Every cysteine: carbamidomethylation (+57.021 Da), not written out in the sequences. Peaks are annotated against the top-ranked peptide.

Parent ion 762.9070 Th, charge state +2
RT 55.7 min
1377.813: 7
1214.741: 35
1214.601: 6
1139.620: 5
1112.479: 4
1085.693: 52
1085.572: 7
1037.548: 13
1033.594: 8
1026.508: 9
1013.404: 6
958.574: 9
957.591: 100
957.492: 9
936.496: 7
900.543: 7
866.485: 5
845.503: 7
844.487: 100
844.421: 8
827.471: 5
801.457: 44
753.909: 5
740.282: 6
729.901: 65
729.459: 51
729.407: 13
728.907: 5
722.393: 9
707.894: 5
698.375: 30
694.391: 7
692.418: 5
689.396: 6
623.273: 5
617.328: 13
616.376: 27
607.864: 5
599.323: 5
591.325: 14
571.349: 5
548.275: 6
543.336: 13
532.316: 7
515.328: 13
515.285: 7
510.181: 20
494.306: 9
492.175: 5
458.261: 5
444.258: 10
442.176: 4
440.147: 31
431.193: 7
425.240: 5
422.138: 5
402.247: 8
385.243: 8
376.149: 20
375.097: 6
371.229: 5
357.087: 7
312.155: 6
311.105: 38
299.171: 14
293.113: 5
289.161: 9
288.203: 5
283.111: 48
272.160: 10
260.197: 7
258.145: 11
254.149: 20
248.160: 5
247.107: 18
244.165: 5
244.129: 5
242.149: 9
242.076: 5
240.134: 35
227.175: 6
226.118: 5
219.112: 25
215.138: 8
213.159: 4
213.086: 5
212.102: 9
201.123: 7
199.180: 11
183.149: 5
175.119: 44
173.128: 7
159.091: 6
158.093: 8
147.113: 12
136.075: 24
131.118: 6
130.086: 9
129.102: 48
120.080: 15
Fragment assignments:
y1 +R	175.119
y2 +N	289.161
y3 +L	402.247
y4 +L	515.328
y5 +T	616.376
y6 +L	729.459
y7 +D	844.487
y9^2+ +KI	543.336
b2 +M(+15.99)Y	311.105
b3 +E	440.147
y1-NH3	158.093
b2-CH4SO	247.107
b3-CH4SO	376.149
b3-H2O	422.138
b5-CH4SO	617.328
a2	283.111
precursor-H2O^2+	753.909
int EKI	371.229
imm Y	136.075
Call: M(+15.99)YEKIDLTLLNR
Confidence: almost certain, 99%
Theoretical neutral mass: 1523.8018 Da
Cleavages seen: 9 of 11
Protein match: Pre-mRNA-processing-splicing factor 8 (PRPF8, Q6P2Q9)
Protein's organism: Homo sapiens
Neutral mass: 1523.799 Da
Order not shown by the fragments: M1-Y2, K4-I5

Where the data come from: The analysed material came from Homo sapiens. Experimental condition: clinical group: histologically normal; time: fetal; material: gut; extract: basic reversed-phase peptide fractionation; method: basic reversed-phase fractionation, LTQ Orbitrap Elite; fraction: 14. Digestion was done with trypsin. The method of fragmentation was HCD.